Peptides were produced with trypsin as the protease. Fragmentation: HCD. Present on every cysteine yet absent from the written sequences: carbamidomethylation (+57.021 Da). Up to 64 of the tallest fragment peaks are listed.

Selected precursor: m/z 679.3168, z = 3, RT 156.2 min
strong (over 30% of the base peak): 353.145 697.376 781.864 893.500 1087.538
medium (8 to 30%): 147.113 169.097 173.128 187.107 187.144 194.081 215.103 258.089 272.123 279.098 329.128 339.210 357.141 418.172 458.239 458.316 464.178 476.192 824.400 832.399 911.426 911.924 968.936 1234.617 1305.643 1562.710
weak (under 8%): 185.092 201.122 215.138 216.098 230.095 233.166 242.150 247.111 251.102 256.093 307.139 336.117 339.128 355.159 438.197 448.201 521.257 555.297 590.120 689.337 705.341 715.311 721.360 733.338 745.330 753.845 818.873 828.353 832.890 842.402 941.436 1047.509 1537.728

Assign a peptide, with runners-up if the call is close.
  VN(deam)GTTPCAFPTHYEEALK: 0.99

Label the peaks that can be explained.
{"147.113": "y1", "187.107": "a2", "215.103": "b2", "272.123": "b3", "329.128": "internal PCA", "355.159": "b4-H2O", "476.192": "internal PCAF", "715.311": "b13-H2O++", "733.338": "y12++", "781.864": "y13++", "832.399": "y14++", "911.426": "y16++", "911.924": "y16++ isotope", "968.936": "y17++", "1087.538": "y9", "1234.617": "y10", "1305.643": "y11", "1562.710": "y13"}